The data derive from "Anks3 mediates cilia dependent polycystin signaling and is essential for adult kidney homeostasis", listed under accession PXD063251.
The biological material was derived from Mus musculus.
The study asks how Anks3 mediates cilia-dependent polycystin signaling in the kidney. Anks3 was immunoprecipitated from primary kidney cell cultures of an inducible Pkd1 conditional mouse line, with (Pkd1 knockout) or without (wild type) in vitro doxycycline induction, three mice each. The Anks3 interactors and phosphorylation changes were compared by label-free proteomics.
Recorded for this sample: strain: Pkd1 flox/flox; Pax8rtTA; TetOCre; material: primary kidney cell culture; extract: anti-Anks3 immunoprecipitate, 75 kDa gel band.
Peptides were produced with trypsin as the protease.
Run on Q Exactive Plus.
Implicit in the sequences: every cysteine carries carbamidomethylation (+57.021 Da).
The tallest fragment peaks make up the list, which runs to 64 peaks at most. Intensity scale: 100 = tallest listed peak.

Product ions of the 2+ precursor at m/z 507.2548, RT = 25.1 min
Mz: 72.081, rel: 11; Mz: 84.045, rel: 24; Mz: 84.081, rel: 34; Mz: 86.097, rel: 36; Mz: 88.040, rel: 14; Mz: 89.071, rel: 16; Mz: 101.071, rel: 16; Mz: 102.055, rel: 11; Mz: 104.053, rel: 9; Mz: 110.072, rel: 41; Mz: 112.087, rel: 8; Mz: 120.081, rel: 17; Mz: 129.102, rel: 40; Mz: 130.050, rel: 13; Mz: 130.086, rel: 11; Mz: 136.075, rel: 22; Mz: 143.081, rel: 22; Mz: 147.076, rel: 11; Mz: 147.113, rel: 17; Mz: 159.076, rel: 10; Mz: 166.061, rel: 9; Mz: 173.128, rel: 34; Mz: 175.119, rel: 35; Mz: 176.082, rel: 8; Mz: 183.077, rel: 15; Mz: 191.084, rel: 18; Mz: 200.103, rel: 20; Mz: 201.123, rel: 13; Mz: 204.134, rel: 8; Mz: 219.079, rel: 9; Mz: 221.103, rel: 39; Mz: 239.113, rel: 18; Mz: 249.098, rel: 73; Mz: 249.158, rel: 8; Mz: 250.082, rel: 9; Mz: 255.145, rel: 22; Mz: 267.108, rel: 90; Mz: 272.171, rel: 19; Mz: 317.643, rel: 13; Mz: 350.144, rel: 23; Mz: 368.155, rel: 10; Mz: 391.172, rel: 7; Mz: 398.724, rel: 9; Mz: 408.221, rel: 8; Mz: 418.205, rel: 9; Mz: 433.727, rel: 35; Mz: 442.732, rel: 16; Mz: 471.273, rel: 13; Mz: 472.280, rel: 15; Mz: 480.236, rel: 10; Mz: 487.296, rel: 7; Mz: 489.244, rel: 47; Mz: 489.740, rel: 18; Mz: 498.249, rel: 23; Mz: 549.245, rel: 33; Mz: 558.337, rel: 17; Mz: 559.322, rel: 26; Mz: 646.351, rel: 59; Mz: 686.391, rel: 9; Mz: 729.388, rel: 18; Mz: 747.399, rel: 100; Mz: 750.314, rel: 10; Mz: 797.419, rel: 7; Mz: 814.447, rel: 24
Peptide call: EHTSSSLPR (high, 99%)
Elemental formula: C41H68N14O16 | Calculated mass: 1012.4938 Da | Error: +1.3 ppm | Explained intensity: 52% | Backbone bonds with an ion: 6 of 8 | Source protein: MKIAA0218 protein (Tatdn2, Q571H2) | Precursor neutral mass: 1012.495 Da
Assigned peaks:
84.05: Imm-E-H2O
86.10: Imm-L/I
102.06: a1
110.07: Imm-H
112.09: Imm-R-NH3
173.13: SL-CO internal
175.12: y1
201.12: SL internal
239.11: a2
249.10: b2-H2O
255.15: y2-NH3
267.11: b2
272.17: y2
350.14: b3-H2O
368.16: b3
433.73: y8-H2O++
442.73: y8++
498.25: prec-H2O++
559.32: y5
646.35: y6
729.39: y7-H2O
747.40: y7